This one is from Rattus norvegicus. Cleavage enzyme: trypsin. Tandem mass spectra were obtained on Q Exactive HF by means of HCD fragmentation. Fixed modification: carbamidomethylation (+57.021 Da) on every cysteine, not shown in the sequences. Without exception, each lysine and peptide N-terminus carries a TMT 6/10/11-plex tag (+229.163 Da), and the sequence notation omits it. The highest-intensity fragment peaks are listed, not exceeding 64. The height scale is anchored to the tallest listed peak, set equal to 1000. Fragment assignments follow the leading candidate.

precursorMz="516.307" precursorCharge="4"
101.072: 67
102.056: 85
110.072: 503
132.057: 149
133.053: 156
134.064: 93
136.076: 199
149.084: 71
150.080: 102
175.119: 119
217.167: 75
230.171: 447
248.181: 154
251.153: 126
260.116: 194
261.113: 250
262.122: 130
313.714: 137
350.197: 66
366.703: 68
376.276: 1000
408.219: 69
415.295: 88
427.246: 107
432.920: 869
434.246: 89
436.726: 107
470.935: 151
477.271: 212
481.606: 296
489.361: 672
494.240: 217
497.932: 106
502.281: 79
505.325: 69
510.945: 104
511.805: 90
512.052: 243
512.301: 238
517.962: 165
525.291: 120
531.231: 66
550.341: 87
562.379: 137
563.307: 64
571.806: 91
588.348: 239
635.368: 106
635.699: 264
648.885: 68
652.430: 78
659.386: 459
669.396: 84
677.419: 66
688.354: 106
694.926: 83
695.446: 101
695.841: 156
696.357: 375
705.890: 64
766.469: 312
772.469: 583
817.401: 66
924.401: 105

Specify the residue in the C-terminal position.
K, that is, lysine.

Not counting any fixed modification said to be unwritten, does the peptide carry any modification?
The answer is no.

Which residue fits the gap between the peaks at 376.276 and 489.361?
The gap comes to 113.085. The residue that fits is leucine or isoleucine (L/I), residue mass 113.084.

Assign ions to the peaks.
376.276 [y1 +K], 489.361 [y2 +L], 652.430 [y3 +Y], 766.469 [y4 +N], 251.153 [b2²⁺ +RD], 648.885 [b7²⁺], 432.920 [b7³⁺], 705.890 [b8²⁺ +N], 470.935 [b8³⁺], 525.291 [b9³⁺ +Y], 511.805 [prec-H2O⁴⁺], 512.052 [prec-NH3⁴⁺], 110.072 [imm(H)], 136.076 [imm(Y)], 230.171 [whole tag], 512.301 [prec-NH3⁴⁺+i]

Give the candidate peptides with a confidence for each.
1. RDSHKVDNYLK, probability 0.95

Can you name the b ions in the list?
b2, b7, b8 and b9.

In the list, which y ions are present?
y1, y2, y3 and y4.

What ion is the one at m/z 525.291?
m/z 525.291 represents b9³⁺, namely the first 9 residues (RDSHKVDNY), charge 3+.

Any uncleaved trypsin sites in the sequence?
Total missed: 2 (after R1 and K5).